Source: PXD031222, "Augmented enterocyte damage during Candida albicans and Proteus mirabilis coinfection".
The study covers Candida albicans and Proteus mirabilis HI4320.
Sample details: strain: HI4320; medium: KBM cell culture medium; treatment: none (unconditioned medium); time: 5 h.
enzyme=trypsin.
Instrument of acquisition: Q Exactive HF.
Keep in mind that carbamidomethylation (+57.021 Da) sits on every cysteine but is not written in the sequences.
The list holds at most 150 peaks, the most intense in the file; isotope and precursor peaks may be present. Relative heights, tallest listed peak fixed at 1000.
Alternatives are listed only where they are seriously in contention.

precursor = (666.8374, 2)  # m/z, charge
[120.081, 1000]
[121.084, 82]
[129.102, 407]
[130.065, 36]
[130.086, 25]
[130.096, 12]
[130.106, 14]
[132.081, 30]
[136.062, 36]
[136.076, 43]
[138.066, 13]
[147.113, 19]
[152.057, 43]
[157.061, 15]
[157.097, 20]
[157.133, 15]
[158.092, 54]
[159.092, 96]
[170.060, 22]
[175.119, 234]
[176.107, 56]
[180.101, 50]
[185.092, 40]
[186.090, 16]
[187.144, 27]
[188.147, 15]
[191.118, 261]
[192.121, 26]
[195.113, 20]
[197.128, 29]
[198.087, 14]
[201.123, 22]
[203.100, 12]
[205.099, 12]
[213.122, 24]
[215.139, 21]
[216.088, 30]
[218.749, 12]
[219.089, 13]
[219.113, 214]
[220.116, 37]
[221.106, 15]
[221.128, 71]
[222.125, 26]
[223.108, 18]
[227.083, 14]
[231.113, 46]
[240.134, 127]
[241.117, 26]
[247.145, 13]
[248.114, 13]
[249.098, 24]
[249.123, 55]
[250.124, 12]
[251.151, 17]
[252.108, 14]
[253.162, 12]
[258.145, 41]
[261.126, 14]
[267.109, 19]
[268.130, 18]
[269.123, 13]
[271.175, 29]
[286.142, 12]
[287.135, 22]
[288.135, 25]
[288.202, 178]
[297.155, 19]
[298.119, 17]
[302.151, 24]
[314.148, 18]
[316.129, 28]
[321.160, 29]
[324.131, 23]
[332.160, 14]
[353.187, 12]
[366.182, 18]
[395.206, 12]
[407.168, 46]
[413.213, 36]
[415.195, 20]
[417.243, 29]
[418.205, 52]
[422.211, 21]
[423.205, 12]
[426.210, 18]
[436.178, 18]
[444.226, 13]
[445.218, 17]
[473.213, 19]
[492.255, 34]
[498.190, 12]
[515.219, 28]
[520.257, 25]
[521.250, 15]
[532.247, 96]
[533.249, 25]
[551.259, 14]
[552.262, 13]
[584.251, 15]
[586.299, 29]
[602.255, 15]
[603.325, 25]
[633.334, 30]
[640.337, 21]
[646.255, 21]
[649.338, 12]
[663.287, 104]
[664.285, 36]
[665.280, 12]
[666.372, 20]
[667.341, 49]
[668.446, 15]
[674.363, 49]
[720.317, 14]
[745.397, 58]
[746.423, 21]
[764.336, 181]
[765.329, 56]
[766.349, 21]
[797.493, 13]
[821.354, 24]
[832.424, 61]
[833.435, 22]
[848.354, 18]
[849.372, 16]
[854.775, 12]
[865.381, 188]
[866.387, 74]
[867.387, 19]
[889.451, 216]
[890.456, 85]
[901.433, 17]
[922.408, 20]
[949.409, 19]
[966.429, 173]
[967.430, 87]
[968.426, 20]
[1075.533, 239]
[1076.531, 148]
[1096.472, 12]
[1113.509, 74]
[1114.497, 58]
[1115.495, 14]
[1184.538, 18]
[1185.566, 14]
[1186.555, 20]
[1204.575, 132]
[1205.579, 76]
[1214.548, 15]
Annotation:
m/z 1075.533: y9
m/z 175.119: y1
m/z 889.451: y8
m/z 288.202: y2
m/z 1076.531: y9+i
m/z 1204.575: y10
m/z 240.134: b2-H2O
m/z 159.092: immonium W
m/z 890.456: y8+i
m/z 1205.579: y10+i
m/z 832.424: y7
m/z 745.397: y6
m/z 158.092: y1-NH3
m/z 674.363: y5
m/z 258.145: b2
m/z 417.243: y3
m/z 586.299: y4-NH3
m/z 271.175: y2-NH3
m/z 321.160: b6-H2O(2+)
m/z 241.117: b2-NH3
m/z 603.325: y4
m/z 287.135: int GSAA
m/z 833.435: y7+i
m/z 1186.555: y10-H2O
m/z 426.210: b3-H2O
m/z 444.226: b3
Matches:
1. KEWGSAAWELR: high, 99%
PTMs: none
Formula: C61H89N17O17
Monoisotopic mass: 1331.6622 Da
Mass error: -1.5 ppm
Intensity explained: 27%
Bond coverage: 10 of 10
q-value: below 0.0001
Neutral mass: 1331.660 Da
Residues the ladder does not order: none
Likely interfering peptide: FAFTTTMNGGER (2+, m/z 666.31): b2 219.113, b3 366.182, y4 418.205, y5 532.247, y6 663.287, y7 764.336, y8 865.381, y9 966.429, y11 1184.538